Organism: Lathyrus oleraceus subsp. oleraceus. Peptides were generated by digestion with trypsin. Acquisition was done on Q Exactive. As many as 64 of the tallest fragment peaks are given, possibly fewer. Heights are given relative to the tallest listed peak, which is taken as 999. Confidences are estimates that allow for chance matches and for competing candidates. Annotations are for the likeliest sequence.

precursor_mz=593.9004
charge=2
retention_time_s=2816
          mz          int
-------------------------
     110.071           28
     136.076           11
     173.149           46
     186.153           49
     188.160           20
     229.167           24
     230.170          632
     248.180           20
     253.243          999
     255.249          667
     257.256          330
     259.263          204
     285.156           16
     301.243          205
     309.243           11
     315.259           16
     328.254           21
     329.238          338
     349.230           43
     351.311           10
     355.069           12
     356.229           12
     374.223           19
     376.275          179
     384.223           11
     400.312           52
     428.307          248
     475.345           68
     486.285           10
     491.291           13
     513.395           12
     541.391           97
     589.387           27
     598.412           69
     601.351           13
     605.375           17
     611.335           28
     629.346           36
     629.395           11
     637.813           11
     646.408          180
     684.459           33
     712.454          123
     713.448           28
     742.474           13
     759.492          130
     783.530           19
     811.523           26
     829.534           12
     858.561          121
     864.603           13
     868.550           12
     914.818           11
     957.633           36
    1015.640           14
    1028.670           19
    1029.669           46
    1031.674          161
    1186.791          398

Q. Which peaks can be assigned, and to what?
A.
- tag ion, 230.170
- parent+, 1186.791
- b1+, 329.238
- b2+, 428.307
- a1+, 301.243
- y4+, 646.408
- y1+, 376.275
- y5+, 759.492
- b5+, 712.454
- y6+, 858.561
- b3+, 541.391
- b4+, 598.412
- y2+, 475.345
- a2+, 400.312
- a5+, 684.459
- y3+, 589.387
- b6+, 811.523
- a6+, 783.530
- int(LGN), 285.156
- a3+, 513.395
- int(VLGN), 384.223

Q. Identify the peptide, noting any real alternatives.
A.
  (tmt)-VVLGNVK(tmt) (0.99)

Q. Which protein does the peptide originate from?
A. phosphoenolpyruvate carboxylase (KIW84_064879, A0A9D4WDV9, Pisum sativum), residues 459 to 465 (not unique: other genes encoding it, 16).

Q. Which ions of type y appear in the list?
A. y1, y2, y3, y4, y5 and y6.

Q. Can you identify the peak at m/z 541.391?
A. For m/z 541.391, the assignment is b3+: the first 3 residues (VVL), charge 1+.